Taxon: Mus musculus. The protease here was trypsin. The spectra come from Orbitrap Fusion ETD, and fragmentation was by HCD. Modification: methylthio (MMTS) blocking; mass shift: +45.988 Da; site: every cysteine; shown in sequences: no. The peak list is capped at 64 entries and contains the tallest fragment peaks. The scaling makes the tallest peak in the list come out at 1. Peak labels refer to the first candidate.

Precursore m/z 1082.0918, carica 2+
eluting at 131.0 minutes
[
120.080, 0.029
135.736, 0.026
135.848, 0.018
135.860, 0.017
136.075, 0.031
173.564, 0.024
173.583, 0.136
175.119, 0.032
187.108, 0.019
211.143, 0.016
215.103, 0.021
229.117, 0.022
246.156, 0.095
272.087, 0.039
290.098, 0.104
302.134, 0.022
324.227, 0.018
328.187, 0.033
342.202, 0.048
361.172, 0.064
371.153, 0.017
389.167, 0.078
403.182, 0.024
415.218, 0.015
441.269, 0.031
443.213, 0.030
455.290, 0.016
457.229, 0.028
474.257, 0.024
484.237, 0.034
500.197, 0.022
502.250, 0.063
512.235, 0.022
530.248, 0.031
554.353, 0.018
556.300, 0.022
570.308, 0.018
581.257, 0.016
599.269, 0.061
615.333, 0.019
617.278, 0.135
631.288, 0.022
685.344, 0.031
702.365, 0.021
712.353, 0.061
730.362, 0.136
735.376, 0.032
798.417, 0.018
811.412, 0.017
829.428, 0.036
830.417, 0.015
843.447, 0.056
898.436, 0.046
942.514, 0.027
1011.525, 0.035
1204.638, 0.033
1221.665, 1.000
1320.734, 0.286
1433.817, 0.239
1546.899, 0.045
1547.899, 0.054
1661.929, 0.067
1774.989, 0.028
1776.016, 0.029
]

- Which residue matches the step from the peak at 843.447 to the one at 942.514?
  The difference is 99.067, which corresponds to valine (V), residue mass 99.068.

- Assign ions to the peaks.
  120.080 [imm(F)], 136.075 [imm(Y)], 175.119 [y1], 187.108 [int. DV-CO], 211.143 [int. PI], 215.103 [int. DV], 229.117 [int. LD], 246.156 [y2], 272.087 [b3-H2O], 290.098 [b3], 302.134 [int. SDV], 324.227 [int. PIL], 328.187 [int. DVL], 342.202 [int. LDI], 361.172 [a4], 371.153 [b4-H2O], 389.167 [b4], 415.218 [int. SDVL], 441.269 [int. VLDI], 443.213 [int. DVLD], 474.257 [a5], 484.237 [b5-H2O], 502.250 [b5], 599.269 [b6-H2O], 617.278 [b6], 702.365 [a7], 712.353 [b7-H2O], 730.362 [b7], 735.376 [y6], 843.447 [b8], 898.436 [y7], 942.514 [b9], 1011.525 [y8], 1204.638 [y10-NH3], 1221.665 [y10], 1320.734 [y11], 1433.817 [y12], 1546.899 [y13], 1547.899 [y13 M+1], 1661.929 [y14]

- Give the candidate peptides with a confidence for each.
  SSDVLDILVPILYFLNDAR
How sure: very strong, 99%
Other contenders: none in contention

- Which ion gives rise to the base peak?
  The annotation at m/z 1221.665 is y10, which stands for the last 10 residues (PILYFLNDAR), charge 1+.

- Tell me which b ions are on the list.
  b3, b4, b5, b6, b7, b8 and b9.